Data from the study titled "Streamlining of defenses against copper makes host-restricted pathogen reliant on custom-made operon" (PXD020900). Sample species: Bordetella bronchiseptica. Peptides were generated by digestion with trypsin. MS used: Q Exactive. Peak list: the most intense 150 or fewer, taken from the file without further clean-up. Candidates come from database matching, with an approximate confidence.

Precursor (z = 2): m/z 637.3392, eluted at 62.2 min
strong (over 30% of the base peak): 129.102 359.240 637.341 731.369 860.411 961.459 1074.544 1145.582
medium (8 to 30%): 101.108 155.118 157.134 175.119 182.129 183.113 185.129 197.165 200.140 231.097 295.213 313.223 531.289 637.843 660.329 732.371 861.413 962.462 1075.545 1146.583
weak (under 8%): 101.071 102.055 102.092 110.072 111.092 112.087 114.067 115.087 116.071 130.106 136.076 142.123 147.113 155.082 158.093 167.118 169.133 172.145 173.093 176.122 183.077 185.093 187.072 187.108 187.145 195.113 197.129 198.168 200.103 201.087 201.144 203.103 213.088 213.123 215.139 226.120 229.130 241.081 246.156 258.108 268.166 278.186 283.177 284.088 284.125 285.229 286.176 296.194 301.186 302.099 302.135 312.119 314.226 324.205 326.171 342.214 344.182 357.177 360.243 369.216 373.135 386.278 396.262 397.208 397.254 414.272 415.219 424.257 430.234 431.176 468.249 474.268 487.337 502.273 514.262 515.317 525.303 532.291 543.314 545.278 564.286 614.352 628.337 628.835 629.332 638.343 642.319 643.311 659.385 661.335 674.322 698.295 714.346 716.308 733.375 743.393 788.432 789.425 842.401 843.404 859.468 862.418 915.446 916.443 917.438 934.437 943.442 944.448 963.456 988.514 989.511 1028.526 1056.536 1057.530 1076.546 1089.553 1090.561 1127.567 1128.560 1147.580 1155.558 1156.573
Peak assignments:
175.12	y1 +R
246.16	y2 +A
359.24	y3 +L
474.27	y4 +D
531.29	y5 +G
660.33	y6 +E
731.37	y7 +A
860.41	y8 +E
961.46	y9 +T
1074.54	y10 +L
1145.58	y11 +A
200.14	b2 +KA
313.22	b3 +L
414.27	b4 +T
543.31	b5 +E
614.35	b6 +A
743.39	b7 +E
915.45	b9 +GD
1028.53	b10 +L
158.09	y1-NH3
229.13	y2-NH3
342.21	y3-NH3
514.26	y5-NH3
642.32	y6-H2O
643.31	y6-NH3
714.35	y7-NH3
842.40	y8-H2O
943.44	y9-H2O
1056.54	y10-H2O
1127.57	y11-H2O
564.29	y11-H2O++
182.13	b2-H2O
183.11	b2-NH3
295.21	b3-H2O
296.19	b3-NH3
396.26	b4-H2O
525.30	b5-H2O
101.11	a1
172.15	a2
285.23	a3
386.28	a4
515.32	a5
628.34	p-H2O++
637.34	p++
157.13	AL-CO internal
173.09	EA-CO internal
183.08	EA-H2O internal
185.13	AL internal
187.07	EG internal
187.15	LT-CO internal
197.13	LT-H2O internal
201.09	EA internal
203.10	TE-CO internal
213.09	TE-H2O internal
215.14	LT internal
231.10	TE internal
258.11	AEG internal
268.17	ALT-H2O internal
284.09	EGD-H2O internal
284.13	TEA-H2O internal
286.18	ALT internal
302.10	EGD internal
302.14	TEA internal
326.17	LTE-H2O internal
344.18	LTE internal
357.18	GDLA internal
373.14	AEGD internal
415.22	ALTE internal
431.18	TEAE internal
102.06	imm. E
112.09	imm. R-NH3
176.12	y1 isotope
201.14	b2 isotope
314.23	b3 isotope
360.24	y3 isotope
532.29	y5 isotope
628.84	p-H2O++ isotope
629.33	p-H2O++ 2nd isotope
637.84	p++ isotope
638.34	p++ 2nd isotope
661.34	y6 isotope
732.37	y7 isotope
733.38	y7 2nd isotope
843.40	y8-H2O isotope
861.41	y8 isotope
862.42	y8 2nd isotope
916.44	b9 isotope
944.45	y9-H2O isotope
962.46	y9 isotope
1057.53	y10-H2O isotope
1075.55	y10 isotope
1076.55	y10 2nd isotope
1146.58	y11 isotope
1147.58	y11 2nd isotope
Sequence: KALTEAEGDLAR (very strong)
Precursor mass error: -2.8 ppm; Bond coverage: 11 of 11; Species: Bordetella bronchiseptica; Precursor neutral mass: 1272.664 Da